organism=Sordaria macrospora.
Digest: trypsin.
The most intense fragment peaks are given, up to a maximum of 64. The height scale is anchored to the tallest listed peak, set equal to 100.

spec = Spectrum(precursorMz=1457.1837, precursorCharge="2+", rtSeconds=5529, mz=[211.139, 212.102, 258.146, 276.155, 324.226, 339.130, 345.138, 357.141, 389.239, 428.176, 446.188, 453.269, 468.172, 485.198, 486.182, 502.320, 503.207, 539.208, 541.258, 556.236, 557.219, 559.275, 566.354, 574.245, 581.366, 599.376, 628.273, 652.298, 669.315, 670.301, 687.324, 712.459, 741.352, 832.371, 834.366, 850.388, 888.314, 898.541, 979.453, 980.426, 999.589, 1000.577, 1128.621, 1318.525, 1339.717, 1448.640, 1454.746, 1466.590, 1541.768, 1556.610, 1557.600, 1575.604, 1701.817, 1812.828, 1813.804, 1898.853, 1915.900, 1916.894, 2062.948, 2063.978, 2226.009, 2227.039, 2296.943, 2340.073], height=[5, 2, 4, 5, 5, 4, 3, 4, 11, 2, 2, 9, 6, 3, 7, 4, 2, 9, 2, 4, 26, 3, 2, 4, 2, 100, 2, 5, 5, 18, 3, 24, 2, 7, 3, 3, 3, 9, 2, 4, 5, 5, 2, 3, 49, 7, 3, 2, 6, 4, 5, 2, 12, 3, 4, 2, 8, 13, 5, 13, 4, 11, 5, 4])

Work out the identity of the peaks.
276.155 y2
389.239 y3
502.320 y4
599.376 y5
712.459 y6
898.541 y7
999.589 y8
1128.621 y9
1339.717 y11
1454.746 y12
1541.768 y13
1701.817 y14
1916.894 y16
2063.978 y17
2227.039 y18
503.207 b5
574.245 b6
687.324 b7
850.388 b8
258.146 y2-18
581.366 y5-18
1812.828 y15-17
212.102 b2-18
357.141 b4-17
485.198 b5-18
486.182 b5-17
556.236 b6-18
557.219 b6-17
669.315 b7-18
670.301 b7-17
832.371 b8-18
979.453 b9-18
980.426 b9-17
1556.610 b14-18
1557.600 b14-17
2296.943 b20-18
324.226 int(LPL)
345.138 int(NET)
453.269 int(PLLE)
628.273 int(PNETW)
741.352 int(PNETWL)

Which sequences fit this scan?
1) QTGSEALYFSQC(cam)SDPNETWLPLLEK, very high, 99%

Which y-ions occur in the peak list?
y2, y3, y4, y5, y6, y7, y8, y9, y11, y12, y13, y14, y16, y17 and y18.

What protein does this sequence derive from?
Calpain catalytic domain-containing protein (SMACR_04079, A0A8S8ZMG9), residues 293 to 317.

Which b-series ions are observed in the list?
b5, b6, b7 and b8.

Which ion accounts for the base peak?
For m/z 599.376, the assignment is y5: the last 5 residues (PLLEK), charge 1+.